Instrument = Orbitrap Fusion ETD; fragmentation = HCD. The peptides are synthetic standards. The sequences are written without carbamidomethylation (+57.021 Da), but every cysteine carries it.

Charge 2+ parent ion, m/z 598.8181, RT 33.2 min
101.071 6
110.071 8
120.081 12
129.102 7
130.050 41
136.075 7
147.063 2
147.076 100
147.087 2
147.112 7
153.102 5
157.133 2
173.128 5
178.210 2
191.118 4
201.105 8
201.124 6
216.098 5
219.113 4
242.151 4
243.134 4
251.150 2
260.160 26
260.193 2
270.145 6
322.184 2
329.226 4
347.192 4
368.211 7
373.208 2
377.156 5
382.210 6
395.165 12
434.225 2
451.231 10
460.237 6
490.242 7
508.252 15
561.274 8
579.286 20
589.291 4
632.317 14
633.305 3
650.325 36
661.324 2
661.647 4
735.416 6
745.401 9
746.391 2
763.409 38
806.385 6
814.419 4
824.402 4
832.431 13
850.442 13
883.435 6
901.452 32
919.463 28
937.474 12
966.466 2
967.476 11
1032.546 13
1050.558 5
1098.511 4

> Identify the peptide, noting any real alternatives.
EQHLAALSSLQ (confidence 0.99)

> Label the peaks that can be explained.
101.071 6 Q immonium
110.071 8 H immonium
120.081 12 unknown
129.102 7 unknown
130.050 41 y1-NH3
136.075 7 unknown
147.063 2 unknown
147.076 100 y1
147.087 2 unknown
147.112 7 unknown
153.102 5 unknown
157.133 2 unknown
173.128 5 int(LS-CO)
178.210 2 unknown
191.118 4 unknown
201.105 8 unknown
201.124 6 int(LS)
216.098 5 unknown
219.113 4 unknown
242.151 4 y2-H2O
243.134 4 y2-NH3
251.150 2 int(HL)
260.160 26 y2
260.193 2 unknown
270.145 6 unknown
322.184 2 int(HLA)
329.226 4 unknown
347.192 4 y3
368.211 7 unknown
373.208 2 unknown
377.156 5 b3-H2O
382.210 6 b7++
395.165 12 b3
434.225 2 y4
451.231 10 unknown
460.237 6 b9-H2O++
490.242 7 b4-H2O
508.252 15 b4
561.274 8 b5-H2O
579.286 20 b5
589.291 4 unknown
632.317 14 b6-H2O
633.305 3 unknown
650.325 36 b6
661.324 2 unknown
661.647 4 unknown
735.416 6 a7
745.401 9 b7-H2O
746.391 2 unknown
763.409 38 b7
806.385 6 unknown
814.419 4 unknown
824.402 4 unknown
832.431 13 b8-H2O
850.442 13 b8
883.435 6 unknown
901.452 32 unknown
919.463 28 b9-H2O
937.474 12 b9
966.466 2 unknown
967.476 11 unknown
1032.546 13 b10-H2O
1050.558 5 b10
1098.511 4 unknown

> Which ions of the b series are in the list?
b3, b4, b5, b6, b7, b8, b9 and b10.